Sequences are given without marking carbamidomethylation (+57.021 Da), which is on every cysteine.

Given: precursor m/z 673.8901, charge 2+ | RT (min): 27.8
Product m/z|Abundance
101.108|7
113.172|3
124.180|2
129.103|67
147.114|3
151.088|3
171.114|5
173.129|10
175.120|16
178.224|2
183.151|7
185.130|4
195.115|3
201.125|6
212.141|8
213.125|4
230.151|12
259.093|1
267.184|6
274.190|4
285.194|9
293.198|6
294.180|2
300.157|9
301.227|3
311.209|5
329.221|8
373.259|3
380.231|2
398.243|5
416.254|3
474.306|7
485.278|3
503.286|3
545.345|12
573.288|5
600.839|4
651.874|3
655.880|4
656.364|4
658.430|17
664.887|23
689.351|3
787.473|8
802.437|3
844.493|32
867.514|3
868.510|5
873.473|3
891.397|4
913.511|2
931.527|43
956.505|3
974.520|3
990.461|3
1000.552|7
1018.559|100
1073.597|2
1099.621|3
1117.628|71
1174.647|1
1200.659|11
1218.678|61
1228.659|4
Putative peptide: KTVSSGELATVVR [0.99]
Formula: C57H103N17O20
Precursor mass error: +6.8 ppm
Bond coverage: 12 of 12
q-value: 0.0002
Order not shown by the fragments: none
Identified fragments: 101.11 = a1+ | 173.13 = internal TV-CO | 175.12 = y1+ | 185.13 = internal LA | 201.13 = internal TV | 212.14 = b2-H2O+ | 213.13 = b2-NH3+ | 230.15 = b2+ | 274.19 = y2+ | 300.16 = internal GEL | 301.23 = a3+ | 311.21 = b3-H2O+ | 329.22 = b3+ | 373.26 = y3+ | 398.24 = b4-H2O+ | 416.25 = b4+ | 474.31 = y4+ | 485.28 = b5-H2O+ | 503.29 = b5+ | 545.35 = y5+ | 600.84 = y12-H2O++ | 658.43 = y6+ | 664.89 = precursor-H2O++ | 689.35 = b7+ | 787.47 = y7+ | 802.44 = b8+ | 844.49 = y8+ | 873.47 = b9+ | 913.51 = y9-H2O+ | 931.53 = y9+ | 956.51 = b10-H2O+ | 974.52 = b10+ | 1000.55 = y10-H2O+ | 1018.56 = y10+ | 1073.60 = b11+ | 1099.62 = y11-H2O+ | 1117.63 = y11+ | 1200.66 = y12-H2O+ | 1218.68 = y12+

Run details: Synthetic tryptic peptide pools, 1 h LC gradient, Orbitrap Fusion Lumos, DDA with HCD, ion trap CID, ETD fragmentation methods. Experimental condition: run type: standard; material: synthetic tryptic peptide pool. Fragmented using HCD. Source: synthetic peptides.